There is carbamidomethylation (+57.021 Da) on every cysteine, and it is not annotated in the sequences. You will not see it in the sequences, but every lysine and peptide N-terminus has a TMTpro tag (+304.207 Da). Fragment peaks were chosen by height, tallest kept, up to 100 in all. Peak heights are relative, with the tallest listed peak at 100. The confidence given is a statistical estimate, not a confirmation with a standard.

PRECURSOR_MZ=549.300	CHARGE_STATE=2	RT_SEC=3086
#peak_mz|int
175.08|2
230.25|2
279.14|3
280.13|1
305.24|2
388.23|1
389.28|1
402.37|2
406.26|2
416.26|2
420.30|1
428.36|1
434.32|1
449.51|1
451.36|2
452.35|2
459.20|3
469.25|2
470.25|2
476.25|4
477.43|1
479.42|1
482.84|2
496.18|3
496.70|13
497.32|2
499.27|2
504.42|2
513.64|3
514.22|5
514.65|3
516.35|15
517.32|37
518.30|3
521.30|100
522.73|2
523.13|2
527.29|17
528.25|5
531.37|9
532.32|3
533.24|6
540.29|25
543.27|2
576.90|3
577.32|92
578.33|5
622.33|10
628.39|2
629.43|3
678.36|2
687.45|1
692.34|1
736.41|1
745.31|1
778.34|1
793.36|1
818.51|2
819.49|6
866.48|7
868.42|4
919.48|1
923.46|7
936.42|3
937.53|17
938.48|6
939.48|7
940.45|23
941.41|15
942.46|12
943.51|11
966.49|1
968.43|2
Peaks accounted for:
y1 +R	175.08
y4 +PFG	476.25
y5 +T	577.32
b1 +T	406.26
b2 +D	521.30
b3 +T	622.33
b5 +PF	866.48
b6 +G	923.46
y4-NH3	459.20
parent-H2O++	540.29
y4 isotope	477.43
y5 isotope	578.33
Sequences that fit:
  TDTPFGR | firm
Explained intensity: 47%
Bond coverage: 5 of 6
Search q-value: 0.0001
Source protein: Proline--tRNA ligase (proS, A0A291QGG4)
Residues: 329-335
Taxon: Streptomyces formicae
Precursor neutral mass: 1096.585 Da
Order not shown by the fragments: P4-F5

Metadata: Organism(s): Streptomyces formicae. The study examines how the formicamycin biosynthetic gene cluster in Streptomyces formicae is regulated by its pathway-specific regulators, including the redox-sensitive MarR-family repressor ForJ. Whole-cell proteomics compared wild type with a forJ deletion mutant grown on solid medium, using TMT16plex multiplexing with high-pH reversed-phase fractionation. Sample conditions: material: whole-cell biomass; medium: SFM agar; time: 5 days growth. The peptides come from proteins digested with trypsin. Instrument used: Orbitrap Eclipse. Fragmentation used: CID. Fragment m/z values are accurate only to about 0.5.